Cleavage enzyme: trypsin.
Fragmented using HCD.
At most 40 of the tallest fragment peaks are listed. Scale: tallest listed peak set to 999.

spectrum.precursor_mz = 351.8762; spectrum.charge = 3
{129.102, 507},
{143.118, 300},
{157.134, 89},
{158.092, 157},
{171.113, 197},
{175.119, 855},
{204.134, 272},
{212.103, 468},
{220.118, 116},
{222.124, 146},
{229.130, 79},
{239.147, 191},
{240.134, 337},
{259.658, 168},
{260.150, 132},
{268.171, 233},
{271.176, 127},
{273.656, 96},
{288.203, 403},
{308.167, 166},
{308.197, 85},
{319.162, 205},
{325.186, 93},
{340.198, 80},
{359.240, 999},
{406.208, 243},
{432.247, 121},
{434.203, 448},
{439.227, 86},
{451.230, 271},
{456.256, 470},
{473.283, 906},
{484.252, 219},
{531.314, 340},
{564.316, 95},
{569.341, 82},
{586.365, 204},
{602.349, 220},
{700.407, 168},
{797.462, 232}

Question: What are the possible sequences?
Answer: QKPNLNAIR [99%]

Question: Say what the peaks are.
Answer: 158.09 = y1-NH3, 175.12 = y1, 212.10 = PN internal, 239.15 = b2-H2O, 240.13 = b2-NH3, 271.18 = y2-NH3, 288.20 = y2, 325.19 = PNL internal, 340.20 = KPN internal, 359.24 = y3, 439.23 = PNLN internal, 451.23 = b4-NH3, 456.26 = y4-NH3, 473.28 = y4, 564.32 = b5-NH3, 569.34 = y5-NH3, 586.37 = y5, 700.41 = y6, 797.46 = y7

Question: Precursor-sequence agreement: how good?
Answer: By calculation the m/z is 351.8770, which means an error of -2.2 ppm.

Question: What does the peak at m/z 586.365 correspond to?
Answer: m/z 586.365 corresponds to y5, i.e. the last 5 residues (LNAIR), charge 1+.

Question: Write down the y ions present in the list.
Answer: y1, y2, y3, y4, y5, y6 and y7.

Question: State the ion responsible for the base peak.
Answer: mz=359.240; ion=y3; description=the last 3 residues (AIR), charge 1+